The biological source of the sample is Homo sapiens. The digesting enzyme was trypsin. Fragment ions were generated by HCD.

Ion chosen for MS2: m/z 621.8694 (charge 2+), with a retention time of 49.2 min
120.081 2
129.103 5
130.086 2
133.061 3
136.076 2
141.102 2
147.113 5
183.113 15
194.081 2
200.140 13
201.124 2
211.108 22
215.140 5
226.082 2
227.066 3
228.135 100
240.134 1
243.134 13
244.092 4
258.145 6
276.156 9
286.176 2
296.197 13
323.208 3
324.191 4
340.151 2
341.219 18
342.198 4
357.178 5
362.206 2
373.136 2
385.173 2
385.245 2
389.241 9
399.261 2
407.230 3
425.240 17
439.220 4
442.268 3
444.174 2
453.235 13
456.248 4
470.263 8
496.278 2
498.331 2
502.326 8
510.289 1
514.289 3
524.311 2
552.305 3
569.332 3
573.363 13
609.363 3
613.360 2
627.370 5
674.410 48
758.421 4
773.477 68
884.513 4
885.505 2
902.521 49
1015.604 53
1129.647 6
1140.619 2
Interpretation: LNLEVTALIEK, 0.99
Chemical formula: C56H99N13O18; Monoisotopic mass: 1241.7231 Da; Backbone bonds with an ion: 10 of 10; Residues whose order the peaks leave open: none
Identified fragments:
129.103: y1-H2O
130.086: y1-NH3
147.113: y1
183.113: internal-VT-H2O
200.140: a2
201.124: internal-VT
211.108: b2-NH3
215.140: internal-LE-CO
228.135: b2
243.134: internal-LE
258.145: y2-H2O
276.156: y2
286.176: internal-TAL
323.208: b3-H2O
324.191: b3-NH3
341.219: b3
357.178: internal-NLE
385.245: internal-VTAL
389.241: y3
399.261: internal-TALI
442.268: a4
453.235: b4-NH3
456.248: internal-NLEV
470.263: b4
502.326: y4
552.305: b5-NH3
569.332: b5
573.363: y5
613.360: parent-NH3 2+
674.410: y6
773.477: y7
884.513: y8-H2O
902.521: y8
1015.604: y9
1129.647: y10